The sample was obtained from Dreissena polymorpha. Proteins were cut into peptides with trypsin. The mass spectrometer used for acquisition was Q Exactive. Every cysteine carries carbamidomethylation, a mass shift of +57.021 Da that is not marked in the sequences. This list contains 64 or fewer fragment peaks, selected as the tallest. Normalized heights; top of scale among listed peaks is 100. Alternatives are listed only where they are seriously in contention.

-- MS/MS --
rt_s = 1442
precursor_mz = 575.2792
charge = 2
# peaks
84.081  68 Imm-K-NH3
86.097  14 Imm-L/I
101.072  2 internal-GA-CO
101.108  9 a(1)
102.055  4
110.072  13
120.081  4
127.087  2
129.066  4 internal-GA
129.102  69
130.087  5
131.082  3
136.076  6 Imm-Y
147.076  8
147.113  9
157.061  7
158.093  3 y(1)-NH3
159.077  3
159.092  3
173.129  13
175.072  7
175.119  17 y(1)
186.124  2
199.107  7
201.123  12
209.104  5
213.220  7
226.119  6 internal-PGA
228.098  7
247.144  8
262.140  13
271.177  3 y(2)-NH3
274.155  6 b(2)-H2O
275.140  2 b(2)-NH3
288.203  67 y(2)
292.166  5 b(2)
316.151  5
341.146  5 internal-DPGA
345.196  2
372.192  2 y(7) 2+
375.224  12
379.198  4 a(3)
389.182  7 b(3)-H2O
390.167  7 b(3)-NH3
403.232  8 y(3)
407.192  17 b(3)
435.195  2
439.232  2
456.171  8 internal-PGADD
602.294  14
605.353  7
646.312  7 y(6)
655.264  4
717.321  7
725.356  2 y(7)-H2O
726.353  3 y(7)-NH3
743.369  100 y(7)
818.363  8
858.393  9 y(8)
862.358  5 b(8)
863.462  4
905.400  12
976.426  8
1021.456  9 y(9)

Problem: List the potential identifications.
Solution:
  KYDPGADDLR, probability 99%

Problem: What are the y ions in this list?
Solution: y1, y2, y3, y6, y7, y8 and y9.

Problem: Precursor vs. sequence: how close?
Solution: The m/z should be 575.2804 in theory, so the error is -2.0 ppm.

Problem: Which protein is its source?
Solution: Transglutaminase-like domain-containing protein (DPMN_092278, A0A9D4L232), residues 126 to 135; it is shared, with other genes numbering 2.

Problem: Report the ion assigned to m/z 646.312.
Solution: The peak at m/z 646.312 is assigned to y(6), which represents the last 6 residues (GADDLR), charge 1+.